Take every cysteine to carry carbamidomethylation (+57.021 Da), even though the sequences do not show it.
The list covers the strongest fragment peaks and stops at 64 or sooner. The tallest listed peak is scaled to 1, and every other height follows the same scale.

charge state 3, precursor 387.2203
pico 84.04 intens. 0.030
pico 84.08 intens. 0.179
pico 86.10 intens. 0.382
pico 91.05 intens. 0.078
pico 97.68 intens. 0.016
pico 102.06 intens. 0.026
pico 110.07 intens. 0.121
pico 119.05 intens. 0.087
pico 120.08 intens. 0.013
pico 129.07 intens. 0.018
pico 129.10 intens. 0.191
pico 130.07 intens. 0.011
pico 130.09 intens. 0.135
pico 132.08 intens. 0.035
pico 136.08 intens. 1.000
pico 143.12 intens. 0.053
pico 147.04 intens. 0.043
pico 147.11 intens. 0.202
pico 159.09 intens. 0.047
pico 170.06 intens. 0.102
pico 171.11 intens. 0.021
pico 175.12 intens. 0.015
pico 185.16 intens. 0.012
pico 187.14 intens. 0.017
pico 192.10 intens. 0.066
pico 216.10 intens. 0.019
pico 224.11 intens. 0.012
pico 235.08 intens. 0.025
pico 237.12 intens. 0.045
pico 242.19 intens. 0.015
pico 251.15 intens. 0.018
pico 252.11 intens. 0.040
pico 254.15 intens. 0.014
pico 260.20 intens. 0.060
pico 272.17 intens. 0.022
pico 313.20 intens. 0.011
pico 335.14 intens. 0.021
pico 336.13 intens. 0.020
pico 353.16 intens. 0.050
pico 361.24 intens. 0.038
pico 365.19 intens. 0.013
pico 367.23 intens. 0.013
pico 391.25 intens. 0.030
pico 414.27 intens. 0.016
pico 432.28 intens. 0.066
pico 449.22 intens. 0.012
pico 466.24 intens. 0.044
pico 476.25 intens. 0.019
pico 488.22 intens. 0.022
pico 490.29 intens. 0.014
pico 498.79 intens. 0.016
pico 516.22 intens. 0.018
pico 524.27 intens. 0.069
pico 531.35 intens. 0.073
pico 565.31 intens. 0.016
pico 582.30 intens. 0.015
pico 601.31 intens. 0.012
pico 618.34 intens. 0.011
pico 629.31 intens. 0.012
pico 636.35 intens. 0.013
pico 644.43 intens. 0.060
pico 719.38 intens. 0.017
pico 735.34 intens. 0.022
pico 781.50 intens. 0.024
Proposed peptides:
  YTNHLVATLK, near certain, 99%
PTMs: none; Formula: C53H86N14O15; Theoretical neutral mass: 1158.6397 Da; Precursor mass error: -0.5 ppm; Share of listed intensity explained: 77%; Bond coverage: 8 of 9; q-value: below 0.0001; From protein: Uncharacterized protein (LtaPh_0305800, A0A640K7D3); Position in protein: 70-79; Protein's organism: Leishmania tarentolae; Neutral mass: 1158.639 Da
Ion assignments:
y1	147.11
y2	260.20
y3	361.24
y4	432.28
y5	531.35
y6	644.43
y7	781.50
y7^2+	391.25
y9^2+	498.79
b4	516.22
b5	629.31
y1-H2O	129.10
y1-NH3	130.09
y2-H2O	242.19
y4-H2O	414.27
y9-NH3^2+	490.29
a2	237.12
a4	488.22
a5	601.31
int. VA-CO	143.12
int. VA	171.11
int. TN	216.10
int. NH-CO	224.11
int. HL	251.15
int. NH	252.11
int. TNH-H2O	335.14
int. TNH	353.16
int. NHL	365.19
int. TNHL	466.24
imm K-NH3	84.08
imm L/I	86.10
imm H	110.07
imm Y	136.08

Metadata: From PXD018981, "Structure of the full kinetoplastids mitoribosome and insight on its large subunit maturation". The study's record names Leishmania tarentolae and Trypanosoma cruzi cruzi. The proteins had been digested by trypsin. Fragmentation was carried out by HCD, with Q Exactive as the instrument.